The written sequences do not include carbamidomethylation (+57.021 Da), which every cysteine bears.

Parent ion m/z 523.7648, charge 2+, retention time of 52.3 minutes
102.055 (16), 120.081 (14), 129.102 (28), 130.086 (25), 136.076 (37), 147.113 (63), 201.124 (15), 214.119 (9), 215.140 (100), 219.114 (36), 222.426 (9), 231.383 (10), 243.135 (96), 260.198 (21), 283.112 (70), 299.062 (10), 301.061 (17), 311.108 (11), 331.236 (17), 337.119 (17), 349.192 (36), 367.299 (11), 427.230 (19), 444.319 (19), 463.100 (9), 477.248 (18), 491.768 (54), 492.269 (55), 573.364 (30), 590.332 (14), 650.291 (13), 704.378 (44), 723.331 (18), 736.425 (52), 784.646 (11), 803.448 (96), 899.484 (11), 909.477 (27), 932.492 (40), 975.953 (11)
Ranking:
1) M[Oxidation]YYELALK	firm
Explained intensity: 42%; Source protein: Osmiophilic body protein G377 (PBANKA_1463000, A0A509B231); Residues: 715-722; Precursor neutral mass: 1045.515 Da
Ions assigned:
147.113	y1+
260.198	y2+
331.236	y3+
444.319	y4+
573.364	y5+
736.425	y6+
899.484	y7+
311.108	b2+
129.102	y1-H2O+
130.086	y1-NH3+
283.112	a2+
491.768	precursor-CH4SO++
102.055	imm(E)
136.076	imm(Y)
492.269	precursor-CH4SO++ 13C

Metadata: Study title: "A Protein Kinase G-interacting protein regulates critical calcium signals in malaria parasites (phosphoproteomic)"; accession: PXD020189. Sample species: Plasmodium berghei ANKA. Conditions of this sample: strain: ANKA. Protein digestion was performed with trypsin. MS/MS acquired on Orbitrap Fusion Lumos.